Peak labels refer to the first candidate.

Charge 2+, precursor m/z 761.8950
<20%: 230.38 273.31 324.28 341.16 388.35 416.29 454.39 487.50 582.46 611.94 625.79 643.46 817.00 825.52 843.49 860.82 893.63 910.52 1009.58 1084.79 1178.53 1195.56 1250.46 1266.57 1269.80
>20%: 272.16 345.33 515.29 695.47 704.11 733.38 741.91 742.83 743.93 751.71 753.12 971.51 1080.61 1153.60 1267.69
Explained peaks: y2 +PR 272.16; y10 1178.53; b1 +[+229.1629]-D 345.33; b2 +A 416.29; b3 +V 515.29; b4 +Q 643.46; b6 +SL 843.49; b7 +Q 971.51; b8 +L 1084.79; y3-H3PO4 341.16; y4-H3PO4 454.39; y5-H3PO4 582.46; y6-H3PO4 695.47; y8-H3PO4 910.52; y9-H3PO4 1009.58; y10-H3PO4 1080.61; b6-H2O 825.52; b9-H3PO4 1153.60; a3 487.50; precursor-H2O++ 753.12
Ranking:
1. [+229.1629]-DAVQSLQLS[+79.9663]PR 99%
Mods: a TMT 6/10/11-plex tag on the N-terminus and phosphorylation on S9 | Formula: C59[13C]4H109N17[15N]O23P | Precursor error: -0.0 ppm | Intensity explained: 51% | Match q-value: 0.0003 | Protein: RAS protein activator like-3 (RASAL3, Q86YV0) | Location: 980-990 | Protein's organism: Homo sapiens | Residues whose order the peaks leave open: S5-L6, P10-R11

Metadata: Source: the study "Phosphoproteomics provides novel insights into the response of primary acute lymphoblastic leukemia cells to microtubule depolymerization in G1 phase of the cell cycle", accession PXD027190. The sample derives from Homo sapiens. Conditions of this sample: strain: ALL-5 primary acute lymphoblastic leukemia cells; material: cells (G1 phase, elutriated); health: acute lymphoblastic leukemia; medium: Iscove's Modified Dulbecco's Medium with supplements; extract: phosphopeptide enriched (TiO2 and Fe-NTA). Cleaved with trypsin. Tandem mass spectra were obtained on Orbitrap Fusion Lumos. MS2 resolution: low (0.5 m/z tolerance).